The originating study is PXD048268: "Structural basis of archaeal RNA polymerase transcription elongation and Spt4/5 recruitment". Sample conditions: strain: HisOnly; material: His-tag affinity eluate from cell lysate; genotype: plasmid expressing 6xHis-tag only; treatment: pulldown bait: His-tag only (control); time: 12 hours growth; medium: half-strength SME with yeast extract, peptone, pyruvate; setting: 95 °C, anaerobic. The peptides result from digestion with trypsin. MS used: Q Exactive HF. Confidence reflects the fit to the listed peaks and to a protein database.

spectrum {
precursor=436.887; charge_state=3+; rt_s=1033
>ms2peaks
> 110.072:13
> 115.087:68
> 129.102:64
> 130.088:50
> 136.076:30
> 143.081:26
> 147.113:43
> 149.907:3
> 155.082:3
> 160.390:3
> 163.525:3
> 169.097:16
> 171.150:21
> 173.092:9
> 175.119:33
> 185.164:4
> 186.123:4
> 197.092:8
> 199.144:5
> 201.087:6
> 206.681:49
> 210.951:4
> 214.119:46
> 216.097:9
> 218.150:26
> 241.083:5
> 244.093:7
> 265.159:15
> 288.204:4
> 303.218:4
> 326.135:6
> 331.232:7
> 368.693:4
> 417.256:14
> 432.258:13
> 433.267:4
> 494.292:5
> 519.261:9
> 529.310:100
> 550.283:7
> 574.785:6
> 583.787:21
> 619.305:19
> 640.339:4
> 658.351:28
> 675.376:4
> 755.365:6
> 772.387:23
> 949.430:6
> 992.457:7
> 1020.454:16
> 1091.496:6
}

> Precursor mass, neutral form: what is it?
1307.639 Da, which is the difference m/z − 1.00728 multiplied by 3.

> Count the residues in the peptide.
11 amino acid residues.

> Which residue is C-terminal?
Lysine, i.e. K.

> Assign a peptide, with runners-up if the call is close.
AAEEEREYLAK
Estimated confidence: 0.99

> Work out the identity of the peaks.
- 147.113: y1
- 218.150: y2
- 331.232: y3
- 494.292: y4
- 519.261: y8++
- 583.787: y9++
- 619.305: y10++
- 143.081: b2
- 1091.496: b9
- 129.102: y1-H2O
- 130.088: y1-NH3
- 574.785: y9-H2O++
- 115.087: a2
- 136.076: immonium Y
Further peaks fit a co-eluting peptide: VNEPSGLR, 2+, precursor 436.24. Ions: y1 175.119, b2 214.119, y2 288.204, y4 432.258, y5 529.310, y6 658.351, y7 772.387